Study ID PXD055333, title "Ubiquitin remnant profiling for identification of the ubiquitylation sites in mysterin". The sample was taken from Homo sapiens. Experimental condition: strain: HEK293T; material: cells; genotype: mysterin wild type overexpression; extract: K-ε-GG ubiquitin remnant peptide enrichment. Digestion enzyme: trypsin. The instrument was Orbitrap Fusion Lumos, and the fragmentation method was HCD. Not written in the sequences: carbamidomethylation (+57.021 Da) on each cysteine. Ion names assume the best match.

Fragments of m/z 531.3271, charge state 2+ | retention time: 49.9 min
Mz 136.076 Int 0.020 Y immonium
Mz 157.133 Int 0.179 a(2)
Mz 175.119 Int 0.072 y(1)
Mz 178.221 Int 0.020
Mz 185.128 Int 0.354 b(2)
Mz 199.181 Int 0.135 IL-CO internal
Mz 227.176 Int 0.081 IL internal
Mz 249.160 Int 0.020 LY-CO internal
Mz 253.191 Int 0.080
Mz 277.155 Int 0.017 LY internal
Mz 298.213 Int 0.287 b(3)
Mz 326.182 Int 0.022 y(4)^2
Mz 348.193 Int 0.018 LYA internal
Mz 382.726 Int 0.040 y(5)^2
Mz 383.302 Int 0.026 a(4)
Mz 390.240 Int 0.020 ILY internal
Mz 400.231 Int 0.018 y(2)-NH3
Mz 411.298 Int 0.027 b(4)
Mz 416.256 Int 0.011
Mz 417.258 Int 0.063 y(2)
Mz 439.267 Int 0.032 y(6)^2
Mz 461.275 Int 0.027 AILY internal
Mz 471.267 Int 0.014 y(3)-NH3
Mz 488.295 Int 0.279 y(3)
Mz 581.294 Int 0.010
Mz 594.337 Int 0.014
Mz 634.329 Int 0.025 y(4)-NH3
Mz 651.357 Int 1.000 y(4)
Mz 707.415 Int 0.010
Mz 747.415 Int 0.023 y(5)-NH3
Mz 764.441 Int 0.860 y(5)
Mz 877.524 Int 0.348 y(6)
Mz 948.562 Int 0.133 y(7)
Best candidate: LAILYAK(+114.04)R
Conf.: 99%
Modified residues: a diglycine remnant of ubiquitin on K7 | Elemental formula: C49H84N14O12 | Matched intensity: 97% | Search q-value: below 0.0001 | Precursor neutral mass: 1060.640 Da | Order taken from the database: none